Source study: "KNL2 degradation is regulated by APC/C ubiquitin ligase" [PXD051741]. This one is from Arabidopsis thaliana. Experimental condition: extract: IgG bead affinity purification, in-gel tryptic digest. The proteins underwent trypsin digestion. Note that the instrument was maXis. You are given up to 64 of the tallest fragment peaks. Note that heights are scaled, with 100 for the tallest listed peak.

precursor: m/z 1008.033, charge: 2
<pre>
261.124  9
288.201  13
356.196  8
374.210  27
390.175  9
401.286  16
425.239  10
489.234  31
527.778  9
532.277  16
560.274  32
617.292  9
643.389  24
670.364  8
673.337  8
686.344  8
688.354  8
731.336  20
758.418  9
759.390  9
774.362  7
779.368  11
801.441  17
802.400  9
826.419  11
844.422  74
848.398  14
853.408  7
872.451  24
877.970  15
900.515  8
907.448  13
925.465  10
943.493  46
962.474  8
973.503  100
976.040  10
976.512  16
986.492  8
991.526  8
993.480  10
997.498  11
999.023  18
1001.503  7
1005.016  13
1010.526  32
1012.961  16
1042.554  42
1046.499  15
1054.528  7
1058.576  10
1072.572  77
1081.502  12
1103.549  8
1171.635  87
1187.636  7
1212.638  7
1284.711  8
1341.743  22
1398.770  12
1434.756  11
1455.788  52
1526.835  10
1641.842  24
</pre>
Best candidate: M(ox)LLDAGGGIVVTNDGNAILR
ID confidence: 99%
Could also be: none found
Mods: oxidation on M1
Formula: C85H147N25O29S
Monoisotopic mass: 2014.0517 Da
Share of listed intensity explained: 71%
Cleavages seen: 15 of 19
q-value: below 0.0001
Precursor neutral mass: 2014.051 Da
Residues whose order the peaks leave open: M1-L2, G15-A17, L19-R20
Assignments:
261.124  b_2+
288.201  y_2+
356.196  b_3-H2O+
374.210  b_3+
401.286  y_3+
425.239  b_4-CH4SO+
489.234  b_4+
527.778  y_10-H2O++
532.277  a_5+
560.274  b_5+
617.292  b_6+
643.389  y_6+
731.336  b_8+
758.418  y_7+
826.419  b_9-H2O+
844.422  b_9+
872.451  y_8+
877.970  y_18++
925.465  b_10-H2O+
943.493  b_10+
973.503  y_9+
999.023  precursor-H2O++
1042.554  b_11+
1072.572  y_10+
1171.635  y_11+
1284.711  y_12+
1341.743  y_13+
1398.770  y_14+
1455.788  y_15+
1526.835  y_16+
1641.842  y_17+